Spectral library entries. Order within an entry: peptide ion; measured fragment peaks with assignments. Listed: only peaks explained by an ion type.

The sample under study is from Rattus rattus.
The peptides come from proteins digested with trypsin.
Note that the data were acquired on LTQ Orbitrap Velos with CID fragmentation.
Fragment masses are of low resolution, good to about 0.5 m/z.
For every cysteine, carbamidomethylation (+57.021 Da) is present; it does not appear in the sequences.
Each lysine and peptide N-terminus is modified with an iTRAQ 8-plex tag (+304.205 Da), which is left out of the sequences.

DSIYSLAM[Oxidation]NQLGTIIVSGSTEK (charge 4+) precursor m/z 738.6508
451.4 91 y1+
580.4 86 y2+
601.6 26 b8++
620.4 43 b3+
681.6 49 y3+
698.6 20 y11++
768.6 27 y4+
779.2 88 b11++
783.5 46 b4+
807.6 25 b12++
825.5 54 y5+
852.5 36 b5-H2O+
858.3 25 b13++
870.6 31 b5+
905.8 100 b14-H2O++
912.6 49 y6+
949.5 29 y15++
971.3 36 b15++
983.6 36 b6+
984.9 42 y16++
1020.9 25 b16++
1054.6 27 b7+
ID confidence: near certain, 99%